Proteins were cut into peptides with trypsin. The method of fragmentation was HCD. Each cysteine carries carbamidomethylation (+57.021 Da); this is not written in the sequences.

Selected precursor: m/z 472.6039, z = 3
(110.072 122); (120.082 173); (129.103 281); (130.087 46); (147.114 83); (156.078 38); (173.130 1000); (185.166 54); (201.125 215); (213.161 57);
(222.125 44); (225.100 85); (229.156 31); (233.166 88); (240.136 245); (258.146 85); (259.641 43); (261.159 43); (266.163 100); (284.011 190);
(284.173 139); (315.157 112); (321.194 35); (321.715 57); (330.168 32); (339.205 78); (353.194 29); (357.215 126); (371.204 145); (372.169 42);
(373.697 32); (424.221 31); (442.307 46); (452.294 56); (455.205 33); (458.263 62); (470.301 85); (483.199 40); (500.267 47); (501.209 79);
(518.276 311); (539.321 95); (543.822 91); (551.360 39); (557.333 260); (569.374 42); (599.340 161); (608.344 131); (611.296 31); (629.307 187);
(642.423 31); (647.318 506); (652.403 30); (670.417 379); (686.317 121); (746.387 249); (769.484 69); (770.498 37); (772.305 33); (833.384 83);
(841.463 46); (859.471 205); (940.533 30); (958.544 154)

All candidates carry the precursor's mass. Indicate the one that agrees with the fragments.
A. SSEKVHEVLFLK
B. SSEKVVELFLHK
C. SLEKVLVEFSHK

Candidate C, SLEKVLVEFSHK.

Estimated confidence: very high
Explained peaks:
110.072 → immonium H
120.082 → immonium F
129.103 → y1-H2O
130.087 → y1-NH3
147.114 → y1
173.130 → a2
185.166 → int VL-CO
201.125 → b2
213.161 → int VL
225.100 → int SH
240.136 → int EK-H2O
258.146 → int EK
259.641 → y4++
266.163 → y2-H2O
284.173 → y2
315.157 → y5-H2O++
330.168 → b3
339.205 → int EKV-H2O
353.194 → y3-H2O
357.215 → int EKV
371.204 → y3
372.169 → int FSH
373.697 → y6++
458.263 → b4
470.301 → int LEKV
500.267 → y4-H2O
501.209 → int EFSH
518.276 → y4
539.321 → b5-H2O
543.822 → y9++
557.333 → b5
599.340 → y10-H2O++
608.344 → y10++
629.307 → y5-H2O
642.423 → a6
647.318 → y5
652.403 → b6-H2O
670.417 → b6
746.387 → y6
769.484 → b7
841.463 → y7-H2O
859.471 → y7
940.533 → y8-H2O
958.544 → y8